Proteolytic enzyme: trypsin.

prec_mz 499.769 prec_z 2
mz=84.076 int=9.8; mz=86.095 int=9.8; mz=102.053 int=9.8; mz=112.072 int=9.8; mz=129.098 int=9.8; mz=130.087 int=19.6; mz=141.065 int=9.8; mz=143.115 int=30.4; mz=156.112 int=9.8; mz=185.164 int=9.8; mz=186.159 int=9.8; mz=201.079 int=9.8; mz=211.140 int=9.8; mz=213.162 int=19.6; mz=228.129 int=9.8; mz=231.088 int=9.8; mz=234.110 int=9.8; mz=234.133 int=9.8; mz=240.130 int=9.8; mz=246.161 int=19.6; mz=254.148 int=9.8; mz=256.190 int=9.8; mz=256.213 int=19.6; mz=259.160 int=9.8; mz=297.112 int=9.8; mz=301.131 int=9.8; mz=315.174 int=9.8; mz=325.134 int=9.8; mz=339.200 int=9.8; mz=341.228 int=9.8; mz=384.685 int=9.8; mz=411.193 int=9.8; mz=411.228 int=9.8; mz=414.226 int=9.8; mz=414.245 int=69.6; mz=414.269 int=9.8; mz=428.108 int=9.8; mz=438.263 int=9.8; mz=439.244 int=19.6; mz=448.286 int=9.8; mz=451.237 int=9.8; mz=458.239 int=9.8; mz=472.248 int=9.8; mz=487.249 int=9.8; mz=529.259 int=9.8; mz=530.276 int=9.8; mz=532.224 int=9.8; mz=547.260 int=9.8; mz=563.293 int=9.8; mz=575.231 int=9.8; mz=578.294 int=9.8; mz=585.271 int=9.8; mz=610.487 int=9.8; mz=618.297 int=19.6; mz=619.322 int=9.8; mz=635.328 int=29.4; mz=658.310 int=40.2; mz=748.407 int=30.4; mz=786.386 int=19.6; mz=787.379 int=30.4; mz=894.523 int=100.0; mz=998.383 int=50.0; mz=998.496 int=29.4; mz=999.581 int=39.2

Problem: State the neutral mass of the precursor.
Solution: 997.523 Da. Working: subtract the proton mass 1.00728 from the m/z, then multiply by 2.

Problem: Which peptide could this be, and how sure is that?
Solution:
1. VLQEDPAAR: 0.99

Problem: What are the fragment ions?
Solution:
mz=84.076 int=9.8 ?; mz=86.095 int=9.8 L/I immonium; mz=102.053 int=9.8 E immonium; mz=112.072 int=9.8 ?; mz=129.098 int=9.8 ?; mz=130.087 int=19.6 ?; mz=141.065 int=9.8 ?; mz=143.115 int=30.4 ?; mz=156.112 int=9.8 ?; mz=185.164 int=9.8 a2; mz=186.159 int=9.8 ?; mz=201.079 int=9.8 ?; mz=211.140 int=9.8 ?; mz=213.162 int=19.6 b2; mz=228.129 int=9.8 ?; mz=231.088 int=9.8 ?; mz=234.110 int=9.8 ?; mz=234.133 int=9.8 ?; mz=240.130 int=9.8 int PAA; mz=246.161 int=19.6 y2; mz=254.148 int=9.8 ?; mz=256.190 int=9.8 ?; mz=256.213 int=19.6 ?; mz=259.160 int=9.8 ?; mz=297.112 int=9.8 ?; mz=301.131 int=9.8 ?; mz=315.174 int=9.8 ?; mz=325.134 int=9.8 ?; mz=339.200 int=9.8 ?; mz=341.228 int=9.8 b3; mz=384.685 int=9.8 y7-18(2+); mz=411.193 int=9.8 ?; mz=411.228 int=9.8 ?; mz=414.226 int=9.8 ?; mz=414.245 int=69.6 y4; mz=414.269 int=9.8 ?; mz=428.108 int=9.8 ?; mz=438.263 int=9.8 ?; mz=439.244 int=19.6 ?; mz=448.286 int=9.8 ?; mz=451.237 int=9.8 ?; mz=458.239 int=9.8 ?; mz=472.248 int=9.8 ?; mz=487.249 int=9.8 ?; mz=529.259 int=9.8 y5; mz=530.276 int=9.8 ?; mz=532.224 int=9.8 ?; mz=547.260 int=9.8 ?; mz=563.293 int=9.8 ?; mz=575.231 int=9.8 ?; mz=578.294 int=9.8 ?; mz=585.271 int=9.8 b5; mz=610.487 int=9.8 ?; mz=618.297 int=19.6 ?; mz=619.322 int=9.8 ?; mz=635.328 int=29.4 ?; mz=658.310 int=40.2 y6; mz=748.407 int=30.4 ?; mz=786.386 int=19.6 y7; mz=787.379 int=30.4 ?; mz=894.523 int=100.0 ?; mz=998.383 int=50.0 ?; mz=998.496 int=29.4 ?; mz=999.581 int=39.2 ?

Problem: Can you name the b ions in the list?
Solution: b2, b3 and b5.